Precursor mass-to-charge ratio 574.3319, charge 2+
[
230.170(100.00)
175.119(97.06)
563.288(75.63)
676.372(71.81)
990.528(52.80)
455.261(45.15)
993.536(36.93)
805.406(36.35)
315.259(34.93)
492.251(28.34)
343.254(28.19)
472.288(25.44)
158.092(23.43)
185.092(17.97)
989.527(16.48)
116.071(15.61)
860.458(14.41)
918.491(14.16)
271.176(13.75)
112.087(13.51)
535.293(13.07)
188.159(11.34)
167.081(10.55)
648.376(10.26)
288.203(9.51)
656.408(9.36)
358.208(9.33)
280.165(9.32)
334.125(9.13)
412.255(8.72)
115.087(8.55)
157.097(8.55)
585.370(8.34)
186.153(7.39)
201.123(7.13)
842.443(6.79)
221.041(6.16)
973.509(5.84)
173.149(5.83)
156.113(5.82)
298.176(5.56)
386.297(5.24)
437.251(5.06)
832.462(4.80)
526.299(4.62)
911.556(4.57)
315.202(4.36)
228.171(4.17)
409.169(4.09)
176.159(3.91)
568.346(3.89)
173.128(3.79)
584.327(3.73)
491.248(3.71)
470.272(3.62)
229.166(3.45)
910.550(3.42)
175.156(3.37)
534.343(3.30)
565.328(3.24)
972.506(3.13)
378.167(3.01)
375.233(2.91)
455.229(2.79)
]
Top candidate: [TMT6plex]-IC[Methylthio]ALPSLR, probability 99%
Elemental formula: C47[13C]4H91N12[15N]O12S2; Theoretical neutral mass: 1146.6456 Da; Explained intensity: 75%; Cleavages seen: 7 of 7; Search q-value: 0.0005; Organism: Oryctolagus cuniculus; Residues whose order the peaks leave open: none
Ions assigned: 112.087 Imm-R-NH3, 157.097 internal-PS-CO, 158.092 y1-NH3, 167.081 internal-PS-H2O, 173.128 internal-SL-CO, 175.119 y1, 185.092 internal-PS, 201.123 internal-SL, 221.041 internal-C[Methylthio]A, 230.170 intact tag, 271.176 y2-NH3, 280.165 internal-LPS-H2O, 288.203 y2, 298.176 internal-LPS, 315.259 a1, 334.125 internal-C[Methylthio]AL, 343.254 b1, 358.208 y3-NH3, 375.233 y3, 455.261 y4-NH3, 472.288 y4, 492.251 b2, 535.293 a3, 563.288 b3, 565.328 precursor-H2O++, 568.346 y5-NH3, 585.370 y5, 648.376 a4, 656.408 y6, 676.372 b4, 805.406 y7, 832.462 a6, 842.443 b6-H2O, 860.458 b6

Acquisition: In terms of species, the sample is from Oryctolagus cuniculus. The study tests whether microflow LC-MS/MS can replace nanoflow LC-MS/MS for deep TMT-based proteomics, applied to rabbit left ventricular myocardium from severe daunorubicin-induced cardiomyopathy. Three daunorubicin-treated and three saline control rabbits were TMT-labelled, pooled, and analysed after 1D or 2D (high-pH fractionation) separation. Protease for the digest: trypsin. Setup: Q Exactive, HCD.